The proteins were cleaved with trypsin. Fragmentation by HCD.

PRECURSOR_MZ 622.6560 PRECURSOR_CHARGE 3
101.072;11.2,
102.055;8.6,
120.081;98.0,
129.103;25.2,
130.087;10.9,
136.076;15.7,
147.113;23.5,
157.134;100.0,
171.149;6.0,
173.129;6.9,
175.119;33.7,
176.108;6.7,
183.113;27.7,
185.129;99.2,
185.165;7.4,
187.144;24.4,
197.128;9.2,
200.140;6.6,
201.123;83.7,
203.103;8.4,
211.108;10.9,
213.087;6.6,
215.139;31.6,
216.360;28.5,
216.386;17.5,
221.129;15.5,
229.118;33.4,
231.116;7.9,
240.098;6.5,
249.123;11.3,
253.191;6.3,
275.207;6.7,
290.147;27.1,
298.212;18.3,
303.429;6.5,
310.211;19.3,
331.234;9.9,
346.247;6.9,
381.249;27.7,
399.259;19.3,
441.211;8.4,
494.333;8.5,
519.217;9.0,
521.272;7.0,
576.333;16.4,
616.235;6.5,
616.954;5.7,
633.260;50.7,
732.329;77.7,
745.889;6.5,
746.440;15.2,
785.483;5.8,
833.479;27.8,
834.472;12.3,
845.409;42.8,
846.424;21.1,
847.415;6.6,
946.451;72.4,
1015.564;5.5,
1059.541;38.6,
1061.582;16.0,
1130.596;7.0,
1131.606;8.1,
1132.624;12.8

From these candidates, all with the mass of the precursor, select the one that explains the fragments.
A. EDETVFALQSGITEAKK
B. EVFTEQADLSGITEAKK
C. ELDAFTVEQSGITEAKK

B fits best. Count of matched b and y ions: 6 for A, 10 for B and 6 for C.

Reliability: 0.99
Peaks accounted for: imm. F (120.081); a2+ (201.123); b2+ (229.118); y8+ (833.479); y1-H2O+ (129.103); y1+ (147.113); y5+ (576.333); y10+ (1061.582); y7+ (746.440); y11+ (1132.624); imm. Q (101.072); b2-H2O+ (211.108); y1-NH3+ (130.087); a1+ (102.055); y3+ (346.247); y2+ (275.207); y14++ (745.889)
Probably co-isolated: AILTLVNNDDR, 2+, precursor 622.34. Ions: y1+ (175.119); b2+ (185.129); y2+ (290.147); b3+ (298.212); b4+ (399.259); y4+ (519.217); y5+ (633.260); y6+ (732.329); y7+ (845.409); y9+ (1059.541)